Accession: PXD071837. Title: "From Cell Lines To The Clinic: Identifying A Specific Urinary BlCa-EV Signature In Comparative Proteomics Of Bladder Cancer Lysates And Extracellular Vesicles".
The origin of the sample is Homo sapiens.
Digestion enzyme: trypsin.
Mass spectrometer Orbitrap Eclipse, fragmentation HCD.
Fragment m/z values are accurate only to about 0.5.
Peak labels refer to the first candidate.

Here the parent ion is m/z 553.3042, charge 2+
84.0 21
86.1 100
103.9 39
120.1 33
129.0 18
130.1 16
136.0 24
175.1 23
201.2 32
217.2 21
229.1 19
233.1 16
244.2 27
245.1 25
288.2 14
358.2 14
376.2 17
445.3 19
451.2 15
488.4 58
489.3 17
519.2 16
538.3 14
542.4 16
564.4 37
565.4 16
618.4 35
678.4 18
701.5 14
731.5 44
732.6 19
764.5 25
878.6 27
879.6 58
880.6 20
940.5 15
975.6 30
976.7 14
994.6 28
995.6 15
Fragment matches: immonium L/I (86.1); immonium F (120.1); b2 (129.0); y1 (175.1); y2 (288.2); y4 (488.4); y4 isotope (489.3); b7 (618.4); b8 (731.5); b8 isotope (732.6); y8 (880.6)
Putative IDs:
1) AGPFSGTLSIR (99%)
PTMs: none
Elemental formula: C49H80N14O15
Calculated monoisotopic mass: 1104.5928 Da
Precursor error: +1.0 ppm
Matched intensity: 37%
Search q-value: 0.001
Protein: Isoform 5-HT4(I) of 5-hydroxytryptamine receptor 4 (HTR4, Q13639-8)
Residues: 379-389
Species: Homo sapiens
Neutral mass: 1104.594 Da
Stretches of unproven order: A1-G2, F4-T7